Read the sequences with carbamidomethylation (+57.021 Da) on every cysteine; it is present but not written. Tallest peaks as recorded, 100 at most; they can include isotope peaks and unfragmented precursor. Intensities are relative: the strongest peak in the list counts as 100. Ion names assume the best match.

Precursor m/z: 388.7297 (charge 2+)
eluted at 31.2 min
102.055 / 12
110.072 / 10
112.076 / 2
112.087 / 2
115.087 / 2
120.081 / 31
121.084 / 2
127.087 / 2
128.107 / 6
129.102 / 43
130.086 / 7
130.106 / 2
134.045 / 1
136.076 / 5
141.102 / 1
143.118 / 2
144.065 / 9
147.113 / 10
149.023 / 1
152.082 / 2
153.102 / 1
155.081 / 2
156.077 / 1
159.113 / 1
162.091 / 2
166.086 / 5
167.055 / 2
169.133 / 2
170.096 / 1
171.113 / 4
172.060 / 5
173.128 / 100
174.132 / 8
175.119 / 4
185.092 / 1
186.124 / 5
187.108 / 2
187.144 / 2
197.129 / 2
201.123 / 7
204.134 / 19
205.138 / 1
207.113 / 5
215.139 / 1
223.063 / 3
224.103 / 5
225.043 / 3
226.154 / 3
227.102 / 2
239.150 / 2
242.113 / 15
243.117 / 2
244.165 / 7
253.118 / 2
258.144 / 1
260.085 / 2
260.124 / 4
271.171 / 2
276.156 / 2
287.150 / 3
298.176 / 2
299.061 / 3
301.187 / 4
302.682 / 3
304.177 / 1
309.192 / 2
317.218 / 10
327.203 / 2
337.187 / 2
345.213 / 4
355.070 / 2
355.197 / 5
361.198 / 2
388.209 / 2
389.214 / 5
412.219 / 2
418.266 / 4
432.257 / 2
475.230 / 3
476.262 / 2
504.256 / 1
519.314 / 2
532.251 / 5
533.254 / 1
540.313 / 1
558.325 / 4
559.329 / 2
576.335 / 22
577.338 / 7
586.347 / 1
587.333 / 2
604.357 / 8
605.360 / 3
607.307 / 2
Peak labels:
| m/z | ion |
|---|---|
| 147.113 | y1 +K |
| 204.134 | y2 +G |
| 317.218 | y3 +L |
| 418.266 | y4 +T |
| 519.314 | y5 +T |
| 576.335 | y6 +G |
| 345.213 | y7^2+ +L |
| 201.123 | b2 +SL |
| 258.144 | b3 +G |
| 129.102 | y1-18 |
| 130.086 | y1-17 |
| 186.124 | y2-18 |
| 187.108 | y2-17 |
| 558.325 | y6-18 |
| 173.128 | a2 |
| 143.118 | internal LG-28 |
| 171.113 | internal LG |
| 187.144 | internal TL-28 |
| 197.129 | internal TL-18 |
| 215.139 | internal TL |
| 242.113 | internal GTT-18 |
| 260.124 | internal GTT |
| 130.106 | y1-18 M+1 |
| 174.132 | a2 M+1 |
| 205.138 | y2 M+1 |
| 243.117 | internal GTT-18 M+1 |
| 559.329 | y6-18 M+1 |
| 577.338 | y6 M+1 |
Matches: {"SLGTTLGK": 0.99}
Mods: none; Error: +1.1 ppm; Matched intensity: 57%; Cleavages seen: 7 of 7; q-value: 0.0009; Neutral mass: 775.445 Da; Specificity: one end was not made by the enzyme

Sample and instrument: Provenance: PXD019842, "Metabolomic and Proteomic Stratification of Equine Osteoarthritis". The origin of the sample is Equus caballus. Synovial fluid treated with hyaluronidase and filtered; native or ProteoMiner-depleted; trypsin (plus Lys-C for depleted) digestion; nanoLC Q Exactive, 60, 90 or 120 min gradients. Sample details: material: synovial fluid; extract: ProteoMiner depleted. Proteolysis was carried out with trypsin. MS used: Q Exactive.